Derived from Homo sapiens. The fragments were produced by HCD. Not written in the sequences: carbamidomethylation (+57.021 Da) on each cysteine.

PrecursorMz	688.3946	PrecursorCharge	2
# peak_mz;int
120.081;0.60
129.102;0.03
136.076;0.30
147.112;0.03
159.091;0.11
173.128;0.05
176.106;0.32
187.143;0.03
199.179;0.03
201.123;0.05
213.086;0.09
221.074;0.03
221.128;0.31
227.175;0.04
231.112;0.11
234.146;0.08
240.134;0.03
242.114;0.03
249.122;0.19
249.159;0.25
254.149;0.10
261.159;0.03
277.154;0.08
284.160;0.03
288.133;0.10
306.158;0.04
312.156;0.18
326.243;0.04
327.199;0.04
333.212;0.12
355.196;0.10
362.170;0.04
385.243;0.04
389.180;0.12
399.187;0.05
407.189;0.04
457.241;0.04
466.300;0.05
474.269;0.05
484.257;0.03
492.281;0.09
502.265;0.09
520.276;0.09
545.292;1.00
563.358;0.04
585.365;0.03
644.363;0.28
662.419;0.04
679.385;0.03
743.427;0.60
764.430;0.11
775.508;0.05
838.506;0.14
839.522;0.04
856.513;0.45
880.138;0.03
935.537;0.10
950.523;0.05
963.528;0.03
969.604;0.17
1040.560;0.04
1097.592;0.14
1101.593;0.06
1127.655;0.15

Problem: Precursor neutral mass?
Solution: It is 1374.775 Da, since (m/z − 1.00728) × 2 gives that value.

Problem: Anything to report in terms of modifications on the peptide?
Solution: No modification to report.

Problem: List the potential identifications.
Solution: FTGTLIVVPDVSK
P(correct): 99%
Alternatives: n/a

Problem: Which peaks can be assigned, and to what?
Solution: 545.292 is y5, 120.081 is F immonium, 743.427 is y7, 856.513 is y8, 221.128 is a2, 644.363 is y6, 249.122 is b2, 312.156 is internal-VPD, 969.604 is y9, 1127.655 is y11, 838.506 is y8-18, 389.180 is b4-18, 333.212 is y3, 231.112 is b2-18, 288.133 is b3-18, 492.281 is a5, 213.086 is internal-PD, 502.265 is b5-18, 520.276 is b5, 234.146 is y2, 399.187 is internal-PDVS, 326.243 is internal-LIV, 407.189 is b4, 227.175 is internal-LI, 385.243 is internal-GTLI, 129.102 is y1-18, 679.385 is precursor-18(2+), 199.179 is internal-LI-28, 147.112 is y1

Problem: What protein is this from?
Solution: DNA replication licensing factor MCM6 (MCM6, Q14566), residues 244 to 256.

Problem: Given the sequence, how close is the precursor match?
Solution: The expected m/z is 688.3952, making the error -0.9 ppm.

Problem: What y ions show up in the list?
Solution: y1, y2, y3, y5, y6, y7, y8, y9 and y11.

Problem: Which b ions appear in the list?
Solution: b2, b4 and b5.